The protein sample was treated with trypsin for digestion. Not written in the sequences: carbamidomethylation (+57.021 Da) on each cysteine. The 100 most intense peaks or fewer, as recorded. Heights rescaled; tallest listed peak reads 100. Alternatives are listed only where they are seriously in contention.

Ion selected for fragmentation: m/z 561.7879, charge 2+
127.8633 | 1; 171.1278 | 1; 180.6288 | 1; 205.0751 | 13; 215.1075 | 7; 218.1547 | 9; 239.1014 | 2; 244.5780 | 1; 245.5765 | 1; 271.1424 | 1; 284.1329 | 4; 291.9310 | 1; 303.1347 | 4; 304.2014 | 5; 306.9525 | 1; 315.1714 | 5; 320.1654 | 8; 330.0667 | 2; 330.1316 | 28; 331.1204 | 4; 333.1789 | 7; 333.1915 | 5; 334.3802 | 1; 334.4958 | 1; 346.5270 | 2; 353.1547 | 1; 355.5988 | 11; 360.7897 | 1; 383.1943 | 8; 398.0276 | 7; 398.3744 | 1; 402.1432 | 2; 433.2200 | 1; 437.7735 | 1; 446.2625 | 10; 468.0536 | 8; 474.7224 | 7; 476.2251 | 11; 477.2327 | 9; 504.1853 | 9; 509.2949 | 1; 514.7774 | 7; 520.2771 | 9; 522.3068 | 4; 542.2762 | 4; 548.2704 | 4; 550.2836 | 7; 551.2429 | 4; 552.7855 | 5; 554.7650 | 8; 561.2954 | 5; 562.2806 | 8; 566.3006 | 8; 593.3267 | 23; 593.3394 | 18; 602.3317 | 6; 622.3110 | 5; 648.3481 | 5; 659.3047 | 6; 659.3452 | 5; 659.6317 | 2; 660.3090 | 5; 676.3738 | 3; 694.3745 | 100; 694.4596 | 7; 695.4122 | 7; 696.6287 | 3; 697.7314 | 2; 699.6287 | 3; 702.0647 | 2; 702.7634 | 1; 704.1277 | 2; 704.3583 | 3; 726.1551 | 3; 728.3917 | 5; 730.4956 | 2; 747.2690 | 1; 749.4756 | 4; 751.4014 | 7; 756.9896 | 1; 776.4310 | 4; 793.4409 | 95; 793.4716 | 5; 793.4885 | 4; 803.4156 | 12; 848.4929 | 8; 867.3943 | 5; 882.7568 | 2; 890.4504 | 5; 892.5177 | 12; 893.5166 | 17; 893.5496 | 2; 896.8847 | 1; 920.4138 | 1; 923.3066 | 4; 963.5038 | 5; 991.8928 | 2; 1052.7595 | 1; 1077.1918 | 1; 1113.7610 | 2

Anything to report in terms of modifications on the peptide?
Modifications to report: none.

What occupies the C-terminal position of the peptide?
Lysine, symbol K.

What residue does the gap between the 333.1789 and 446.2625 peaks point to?
The spacing of 113.0836 matches leucine or isoleucine (L/I), whose residue mass is 113.0841.

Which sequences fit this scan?
- DDVVTFIDAK, secure

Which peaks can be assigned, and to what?
y2+ +AK at 218.1547; y3+ +D at 333.1789; y4+ +I at 446.2625; y5+ +F at 593.3267; y6+ +T at 694.3745; y7+ +V at 793.4409; y8+ +V at 892.5177; b3+ +DDV at 330.1316; y3-H2O+ at 315.1714; y6-H2O+ at 676.3738; y7-NH3+ at 776.4310; b6-H2O+ at 659.3047; parent-H2O++ at 552.7855; internal-TFID at 477.2327; b6-H2O+ M+1 at 660.3090